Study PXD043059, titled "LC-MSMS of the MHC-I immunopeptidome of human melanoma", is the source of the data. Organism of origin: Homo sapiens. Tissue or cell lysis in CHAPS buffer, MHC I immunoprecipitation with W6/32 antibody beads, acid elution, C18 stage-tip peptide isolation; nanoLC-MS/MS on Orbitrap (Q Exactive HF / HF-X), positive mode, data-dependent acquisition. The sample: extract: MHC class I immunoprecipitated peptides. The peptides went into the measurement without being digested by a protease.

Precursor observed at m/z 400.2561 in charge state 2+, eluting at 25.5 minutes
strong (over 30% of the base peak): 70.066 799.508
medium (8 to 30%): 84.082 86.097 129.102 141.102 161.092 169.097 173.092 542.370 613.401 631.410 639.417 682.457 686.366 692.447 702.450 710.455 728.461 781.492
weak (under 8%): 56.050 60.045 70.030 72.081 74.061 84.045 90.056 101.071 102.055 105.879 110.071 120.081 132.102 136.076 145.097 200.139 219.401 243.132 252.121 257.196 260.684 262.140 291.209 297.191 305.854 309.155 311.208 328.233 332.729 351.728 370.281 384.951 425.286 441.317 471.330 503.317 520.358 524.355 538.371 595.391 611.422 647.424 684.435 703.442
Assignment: PAKKITAA
Match confidence: almost certain
Calculated mass: 798.4963 Da; Explained intensity: 64%; Bonds covered: 7 of 7; Protein match: Large ribosomal subunit protein eL14 (RPL14, P50914); Taxon: Homo sapiens; Precursor neutral mass: 798.498 Da; Stretches of unproven order: none
Explained peaks:
70.066: immonium P
74.061: immonium T
84.082: immonium K-NH3
86.097: immonium L/I
90.056: y1
141.102: a2
145.097: internal TA-CO
161.092: y2
169.097: b2
173.092: internal TA
200.139: internal AK
257.196: internal KK
260.684: b5-H2O^2+
262.140: y3
297.191: b3
311.208: b6-H2O^2+
328.233: internal AKK
351.728: y7^2+
370.281: internal KKI
425.286: b4
441.317: internal AKKI
471.330: internal KKIT
503.317: y5
520.358: b5-H2O
538.371: b5
611.422: a6
613.401: y6-H2O
631.410: y6
639.417: b6
682.457: a7
684.435: y7-H2O
692.447: b7-H2O
702.450: y7
710.455: b7